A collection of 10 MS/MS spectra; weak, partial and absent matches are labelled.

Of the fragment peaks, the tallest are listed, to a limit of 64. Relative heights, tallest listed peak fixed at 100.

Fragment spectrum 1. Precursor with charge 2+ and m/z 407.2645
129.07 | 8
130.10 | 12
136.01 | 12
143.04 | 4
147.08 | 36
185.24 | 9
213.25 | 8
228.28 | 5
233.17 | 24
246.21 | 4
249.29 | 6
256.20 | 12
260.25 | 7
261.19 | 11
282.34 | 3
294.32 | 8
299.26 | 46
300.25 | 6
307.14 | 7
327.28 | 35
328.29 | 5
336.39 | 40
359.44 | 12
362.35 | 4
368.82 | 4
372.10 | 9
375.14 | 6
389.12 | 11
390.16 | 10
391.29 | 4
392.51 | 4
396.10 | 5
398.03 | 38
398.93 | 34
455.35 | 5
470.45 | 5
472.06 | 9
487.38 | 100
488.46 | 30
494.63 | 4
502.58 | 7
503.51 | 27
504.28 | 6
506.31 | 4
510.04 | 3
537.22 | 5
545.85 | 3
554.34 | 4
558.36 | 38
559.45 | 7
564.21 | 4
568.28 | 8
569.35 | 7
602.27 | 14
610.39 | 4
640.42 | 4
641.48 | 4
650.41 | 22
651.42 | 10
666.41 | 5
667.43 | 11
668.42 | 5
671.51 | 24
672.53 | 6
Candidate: no confident match

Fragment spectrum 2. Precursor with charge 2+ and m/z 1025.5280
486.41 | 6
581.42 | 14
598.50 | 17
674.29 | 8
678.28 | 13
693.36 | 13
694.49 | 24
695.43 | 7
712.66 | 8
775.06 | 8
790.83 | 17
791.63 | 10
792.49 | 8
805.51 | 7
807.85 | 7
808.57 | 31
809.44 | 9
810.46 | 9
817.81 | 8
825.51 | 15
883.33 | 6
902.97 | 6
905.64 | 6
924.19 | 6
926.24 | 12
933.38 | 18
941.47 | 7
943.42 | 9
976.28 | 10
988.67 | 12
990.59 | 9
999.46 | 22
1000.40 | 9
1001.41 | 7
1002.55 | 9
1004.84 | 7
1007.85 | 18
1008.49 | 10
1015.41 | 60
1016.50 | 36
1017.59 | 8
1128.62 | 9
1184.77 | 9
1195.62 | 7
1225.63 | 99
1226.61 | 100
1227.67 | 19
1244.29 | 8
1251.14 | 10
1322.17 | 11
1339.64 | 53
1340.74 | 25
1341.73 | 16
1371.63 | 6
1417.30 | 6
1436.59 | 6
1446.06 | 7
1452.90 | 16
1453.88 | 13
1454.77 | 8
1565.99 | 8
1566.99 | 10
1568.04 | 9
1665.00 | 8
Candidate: no peptide assigned

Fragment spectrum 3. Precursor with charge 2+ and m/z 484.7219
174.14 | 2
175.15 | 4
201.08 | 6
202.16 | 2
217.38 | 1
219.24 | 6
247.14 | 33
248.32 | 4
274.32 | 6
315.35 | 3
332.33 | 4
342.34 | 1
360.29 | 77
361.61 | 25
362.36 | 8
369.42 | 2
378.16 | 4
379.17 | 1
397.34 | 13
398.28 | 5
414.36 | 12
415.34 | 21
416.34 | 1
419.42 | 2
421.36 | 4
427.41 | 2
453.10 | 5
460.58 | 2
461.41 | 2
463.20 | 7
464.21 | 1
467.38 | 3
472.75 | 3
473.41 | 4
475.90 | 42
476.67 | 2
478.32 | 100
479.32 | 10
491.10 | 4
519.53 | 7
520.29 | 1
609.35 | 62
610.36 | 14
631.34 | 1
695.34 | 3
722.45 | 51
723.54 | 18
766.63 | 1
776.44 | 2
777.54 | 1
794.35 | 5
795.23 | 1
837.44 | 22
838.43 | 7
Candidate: MDLMGM(+15.99)VR
Probability: 99%
Elemental formula: C38H69N11O12S3
Calculated mass: 967.4289 Da
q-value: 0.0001
Peak labels:
y1	175.15
y2	274.32
y3	421.36
y4	478.32
y5	609.35
y6	722.45
y6(2+)	361.61
y7	837.44
y7(2+)	419.42
b2	247.14
b3	360.29
b6	695.34
b7	794.35
a2	219.24
a3	332.33
p-H2O(2+)	475.90
y4 isotope	479.32
y5 isotope	610.36
y6 isotope	723.54
b7 isotope	795.23
y7 isotope	838.43

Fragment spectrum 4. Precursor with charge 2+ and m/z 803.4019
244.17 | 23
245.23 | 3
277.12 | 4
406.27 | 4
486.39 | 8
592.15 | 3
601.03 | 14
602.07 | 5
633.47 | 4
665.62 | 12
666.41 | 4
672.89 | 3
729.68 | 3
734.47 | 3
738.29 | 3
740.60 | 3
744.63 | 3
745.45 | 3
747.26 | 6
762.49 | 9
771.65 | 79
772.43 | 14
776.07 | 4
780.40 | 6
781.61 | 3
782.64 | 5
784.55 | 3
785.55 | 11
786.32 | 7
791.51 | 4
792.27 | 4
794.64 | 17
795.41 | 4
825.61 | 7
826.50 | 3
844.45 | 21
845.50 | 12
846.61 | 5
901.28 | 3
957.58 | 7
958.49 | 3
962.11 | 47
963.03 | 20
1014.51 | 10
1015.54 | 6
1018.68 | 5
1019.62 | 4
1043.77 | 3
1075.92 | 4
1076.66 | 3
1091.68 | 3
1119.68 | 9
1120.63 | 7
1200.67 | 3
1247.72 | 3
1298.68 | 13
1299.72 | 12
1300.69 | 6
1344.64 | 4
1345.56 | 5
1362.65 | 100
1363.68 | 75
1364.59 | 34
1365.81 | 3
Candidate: FEEWGLPLM(+15.99)KDPK
Probability: 99%
Elemental formula: C75H112N16O21S
Calculated mass: 1604.7909 Da
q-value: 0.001
Source protein: AprA (aprA, A8JZM3)
Peak labels:
y2	244.17
y7	844.45
y8	957.58
y9	1014.51
y10	1200.67
y10(2+)	601.03
y11(2+)	665.62
b2	277.12
b3	406.27
b6	762.49
b9	1119.68
b10	1247.72
b11	1362.65
b11-H2O	1344.64
b11-NH3	1345.56
p-H2O(2+)	794.64
y7 isotope	845.50
y8 isotope	958.49
y9 isotope	1015.54
b9 isotope	1120.63
b11 isotope	1363.68

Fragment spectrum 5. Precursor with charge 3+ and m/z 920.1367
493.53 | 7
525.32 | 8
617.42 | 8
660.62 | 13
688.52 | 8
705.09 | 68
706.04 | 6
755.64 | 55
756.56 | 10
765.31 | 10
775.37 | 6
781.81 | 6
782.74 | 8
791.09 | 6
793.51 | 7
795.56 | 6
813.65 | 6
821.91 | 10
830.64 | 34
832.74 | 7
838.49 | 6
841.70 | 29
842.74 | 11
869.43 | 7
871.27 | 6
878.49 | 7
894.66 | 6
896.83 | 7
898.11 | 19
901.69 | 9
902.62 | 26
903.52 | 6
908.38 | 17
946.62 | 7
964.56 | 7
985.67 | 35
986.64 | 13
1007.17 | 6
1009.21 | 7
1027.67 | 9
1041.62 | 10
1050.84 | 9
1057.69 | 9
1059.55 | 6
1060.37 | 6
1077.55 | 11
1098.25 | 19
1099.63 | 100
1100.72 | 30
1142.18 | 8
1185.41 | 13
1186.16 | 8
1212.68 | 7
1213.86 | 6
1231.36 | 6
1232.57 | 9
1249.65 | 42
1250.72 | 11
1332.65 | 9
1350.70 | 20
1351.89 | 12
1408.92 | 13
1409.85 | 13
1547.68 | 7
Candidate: GNAESSLSSMITATPVINPSLANLQDK
Probability: 90%
Elemental formula: C116H196N32O43S
Calculated mass: 2757.3855 Da
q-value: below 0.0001
Peak labels:
y5	617.42
y6	688.52
y9	985.67
y9(2+)	493.53
y10	1099.63
y11	1212.68
y13	1408.92
y13(2+)	705.09
y14(2+)	755.64
y15(2+)	791.09
y16(2+)	841.70
y17(2+)	898.11
y19(2+)	1007.17
y20(2+)	1050.84
b10	964.56
b11	1077.55
b13	1249.65
b14	1350.70
b17(2+)	830.64
y20-H2O(2+)	1041.62
y21-H2O(2+)	1098.25
b11-H2O	1059.55
b13-NH3	1232.57
b14-H2O	1332.65
b18-H2O(2+)	878.49
b24(2+) or y23-H2O(2+)	1185.41
y9 isotope	986.64
y10 isotope	1100.72
y11 isotope	1213.86
b13 isotope	1250.72
b14 isotope	1351.89
y13 isotope	1409.85

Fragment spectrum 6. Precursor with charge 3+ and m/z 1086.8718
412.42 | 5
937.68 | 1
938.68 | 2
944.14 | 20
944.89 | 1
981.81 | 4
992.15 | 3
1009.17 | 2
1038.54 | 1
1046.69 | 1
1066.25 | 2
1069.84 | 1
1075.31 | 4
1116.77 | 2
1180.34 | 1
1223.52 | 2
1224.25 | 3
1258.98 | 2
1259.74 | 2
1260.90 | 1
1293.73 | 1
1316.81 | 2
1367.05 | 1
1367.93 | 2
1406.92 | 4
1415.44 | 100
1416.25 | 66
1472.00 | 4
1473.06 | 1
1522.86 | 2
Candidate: NTTIPTNASQTFSTAADNQSAVTVHVLQGER
Probability: 90%
Elemental formula: C136H220N42O51
Calculated mass: 3257.5913 Da
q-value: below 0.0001
Peak labels:
y19(2+)	992.15
y27(2+)	1415.44
y27(3+)	944.14
y28(2+)	1472.00
y28(3+)	981.81

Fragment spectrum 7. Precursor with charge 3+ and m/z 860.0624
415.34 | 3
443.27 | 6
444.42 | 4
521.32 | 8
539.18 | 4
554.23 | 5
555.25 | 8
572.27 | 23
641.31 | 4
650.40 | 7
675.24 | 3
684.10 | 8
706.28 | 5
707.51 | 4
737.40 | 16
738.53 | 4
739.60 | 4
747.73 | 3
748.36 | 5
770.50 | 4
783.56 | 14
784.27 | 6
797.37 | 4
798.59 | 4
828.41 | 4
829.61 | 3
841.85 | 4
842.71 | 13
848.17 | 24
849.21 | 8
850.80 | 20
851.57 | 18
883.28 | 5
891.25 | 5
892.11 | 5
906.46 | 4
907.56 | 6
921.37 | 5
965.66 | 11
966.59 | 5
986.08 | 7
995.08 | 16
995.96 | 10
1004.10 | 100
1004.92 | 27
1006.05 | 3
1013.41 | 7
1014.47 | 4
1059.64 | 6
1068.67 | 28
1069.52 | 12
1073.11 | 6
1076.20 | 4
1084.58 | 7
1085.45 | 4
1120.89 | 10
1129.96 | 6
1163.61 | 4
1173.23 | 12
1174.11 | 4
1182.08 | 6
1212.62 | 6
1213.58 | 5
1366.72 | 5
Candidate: SQNIEPQSEAQGSEQDLSESLSSK
Probability: 99%
Elemental formula: C103H168N30O47
Calculated mass: 2577.1678 Da
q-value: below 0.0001
Peak labels:
y5	521.32
y6	650.40
y7	737.40
y9	965.66
y13	1366.72
y13(2+)	684.10
y15(2+)	783.56
y16(2+)	848.17
y19(2+)	1004.10
y20(2+)	1068.67
y22(2+)	1182.08
b4	443.27
b5	572.27
b7	797.37
b10	1084.58
b11	1212.62
b20(2+)	1073.11
y19-H2O(2+)	995.08
b5-NH3	555.25
b22(2+) or y22-H2O(2+)	1173.23
y7 isotope	738.53
y9 isotope	966.59
b10 isotope	1085.45
b11 isotope	1213.58

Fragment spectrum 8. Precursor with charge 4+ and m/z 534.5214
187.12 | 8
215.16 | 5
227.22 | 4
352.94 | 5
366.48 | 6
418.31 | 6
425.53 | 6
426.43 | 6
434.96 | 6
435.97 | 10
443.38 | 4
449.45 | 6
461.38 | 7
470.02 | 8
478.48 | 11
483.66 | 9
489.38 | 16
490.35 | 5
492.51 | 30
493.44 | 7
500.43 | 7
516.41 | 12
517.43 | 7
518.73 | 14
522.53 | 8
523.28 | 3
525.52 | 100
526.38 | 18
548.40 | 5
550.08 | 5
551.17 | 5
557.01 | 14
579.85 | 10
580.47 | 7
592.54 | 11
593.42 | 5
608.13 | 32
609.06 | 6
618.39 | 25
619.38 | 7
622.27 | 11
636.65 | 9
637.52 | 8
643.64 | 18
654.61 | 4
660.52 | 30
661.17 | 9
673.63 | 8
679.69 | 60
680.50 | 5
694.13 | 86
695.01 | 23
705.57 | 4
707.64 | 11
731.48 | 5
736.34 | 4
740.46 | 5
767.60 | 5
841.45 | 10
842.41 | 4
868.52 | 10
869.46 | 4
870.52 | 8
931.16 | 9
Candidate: VGDSESM(+15.99)QAIDRVEVIDKK
Probability: 99%
Elemental formula: C88H151N25O34S
Calculated mass: 2134.0576 Da
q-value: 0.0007
Peak labels:
y6	731.48
y10(2+)	608.13
y11(2+)	643.64
y12(2+)	707.64
y16(3+)	622.27
y17(3+)	660.52
y18(3+)	679.69
b9(2+)	461.38
b17(2+)	931.16

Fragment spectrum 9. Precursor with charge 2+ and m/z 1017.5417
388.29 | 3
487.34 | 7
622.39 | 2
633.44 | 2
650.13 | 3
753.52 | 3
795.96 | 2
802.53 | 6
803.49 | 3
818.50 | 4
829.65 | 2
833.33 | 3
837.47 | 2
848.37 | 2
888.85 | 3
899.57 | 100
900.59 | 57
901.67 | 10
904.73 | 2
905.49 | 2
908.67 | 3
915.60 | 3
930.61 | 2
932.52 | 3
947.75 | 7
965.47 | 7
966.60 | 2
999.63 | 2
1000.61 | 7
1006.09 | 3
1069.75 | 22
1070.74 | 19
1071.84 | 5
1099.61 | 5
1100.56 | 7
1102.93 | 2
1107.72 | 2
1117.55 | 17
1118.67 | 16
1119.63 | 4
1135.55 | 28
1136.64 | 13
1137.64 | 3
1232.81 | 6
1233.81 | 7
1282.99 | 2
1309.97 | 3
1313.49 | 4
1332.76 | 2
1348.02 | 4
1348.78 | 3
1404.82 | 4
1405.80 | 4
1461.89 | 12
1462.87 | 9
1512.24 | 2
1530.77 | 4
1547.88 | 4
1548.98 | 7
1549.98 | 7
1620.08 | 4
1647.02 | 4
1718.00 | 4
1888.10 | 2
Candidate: VSIDASGGDYGIPTTIVAGIK
Probability: 99%
Elemental formula: C90H148N22O31
Calculated mass: 2033.0681 Da
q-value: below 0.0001
Peak labels:
y4	388.29
y5	487.34
y9	899.57
y11	1069.75
y13	1348.02
y14	1404.82
y15	1461.89
y16	1548.98
y17	1620.08
b10	965.47
b12	1135.55
b16	1547.88
b17	1647.02
b20	1888.10
b12-H2O	1117.55
y9 isotope	900.59
b10 isotope	966.60
b12 isotope	1136.64
y14 isotope	1405.80
y15 isotope	1462.87
y16 isotope	1549.98

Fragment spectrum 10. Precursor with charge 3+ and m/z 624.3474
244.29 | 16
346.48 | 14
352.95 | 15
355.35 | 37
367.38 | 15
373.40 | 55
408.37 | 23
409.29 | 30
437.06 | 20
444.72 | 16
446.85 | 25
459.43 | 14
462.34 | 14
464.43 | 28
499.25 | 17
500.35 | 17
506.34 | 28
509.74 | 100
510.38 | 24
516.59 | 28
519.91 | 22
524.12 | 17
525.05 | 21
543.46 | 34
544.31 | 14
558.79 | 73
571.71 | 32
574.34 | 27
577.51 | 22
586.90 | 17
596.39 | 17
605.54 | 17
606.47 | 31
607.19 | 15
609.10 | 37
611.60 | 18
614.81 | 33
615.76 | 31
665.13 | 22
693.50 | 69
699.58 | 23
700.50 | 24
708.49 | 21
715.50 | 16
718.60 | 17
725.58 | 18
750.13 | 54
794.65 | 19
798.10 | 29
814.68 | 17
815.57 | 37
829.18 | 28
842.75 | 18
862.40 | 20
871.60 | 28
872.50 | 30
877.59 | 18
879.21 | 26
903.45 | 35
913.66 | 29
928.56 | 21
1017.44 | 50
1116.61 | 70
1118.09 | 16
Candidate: QIQQILFSAEGLGLEPK
Probability: 90%
Elemental formula: C85H139N21O26
Calculated mass: 1870.0200 Da
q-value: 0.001
Peak labels:
y2	244.29
y3	373.40
y5	543.46
y8	842.75
y9	913.66
y11(2+)	574.34
y15(2+)	815.57
b5	611.60
b7	871.60
b12(2+)	665.13
b13(2+)	693.50
b14(2+)	750.13
b15(2+)	814.68
y5 isotope	544.31

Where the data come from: Organisms in this study: Bathymodiolus thermophilus and Bathymodiolus azoricus. Experimental condition: material: gill tissue. Protein cleavage by trypsin. The fragment scans are low resolution (about ±0.5 m/z).